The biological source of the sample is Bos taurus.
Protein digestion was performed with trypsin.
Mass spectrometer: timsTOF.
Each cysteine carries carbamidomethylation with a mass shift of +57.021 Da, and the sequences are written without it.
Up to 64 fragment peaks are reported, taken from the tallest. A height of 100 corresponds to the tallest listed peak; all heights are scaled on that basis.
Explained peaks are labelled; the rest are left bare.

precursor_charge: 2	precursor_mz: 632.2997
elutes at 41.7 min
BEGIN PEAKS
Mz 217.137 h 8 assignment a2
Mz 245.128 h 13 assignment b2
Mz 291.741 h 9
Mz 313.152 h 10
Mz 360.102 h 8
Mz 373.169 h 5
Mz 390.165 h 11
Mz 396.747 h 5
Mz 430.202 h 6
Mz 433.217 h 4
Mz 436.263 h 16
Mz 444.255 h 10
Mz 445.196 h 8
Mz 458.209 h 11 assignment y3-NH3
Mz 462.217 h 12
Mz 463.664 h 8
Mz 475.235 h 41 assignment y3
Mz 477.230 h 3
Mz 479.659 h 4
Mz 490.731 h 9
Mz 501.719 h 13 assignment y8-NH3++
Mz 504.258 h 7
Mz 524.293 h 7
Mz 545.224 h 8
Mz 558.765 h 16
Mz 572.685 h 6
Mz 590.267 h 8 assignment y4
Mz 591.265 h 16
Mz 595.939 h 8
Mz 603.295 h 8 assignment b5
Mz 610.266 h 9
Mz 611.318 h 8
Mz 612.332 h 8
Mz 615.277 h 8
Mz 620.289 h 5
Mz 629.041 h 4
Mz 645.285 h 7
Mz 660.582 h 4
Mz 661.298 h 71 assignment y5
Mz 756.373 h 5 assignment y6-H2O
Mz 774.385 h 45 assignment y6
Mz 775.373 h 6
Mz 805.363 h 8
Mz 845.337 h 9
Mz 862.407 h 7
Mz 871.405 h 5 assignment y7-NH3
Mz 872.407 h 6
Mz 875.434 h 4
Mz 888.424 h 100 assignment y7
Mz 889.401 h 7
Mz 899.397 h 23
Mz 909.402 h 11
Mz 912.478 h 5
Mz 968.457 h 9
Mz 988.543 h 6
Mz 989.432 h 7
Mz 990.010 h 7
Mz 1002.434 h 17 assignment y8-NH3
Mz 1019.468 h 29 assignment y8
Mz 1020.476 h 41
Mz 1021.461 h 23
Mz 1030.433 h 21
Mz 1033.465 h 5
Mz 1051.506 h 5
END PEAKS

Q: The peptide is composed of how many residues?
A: The peptide has 10 residues.

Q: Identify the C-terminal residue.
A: R, arginine.

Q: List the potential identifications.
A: MIMNLADYHR (near certain, 99%)

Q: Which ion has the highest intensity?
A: m/z 888.424 is due to y7, that is, the last 7 residues (NLADYHR), charge 1+.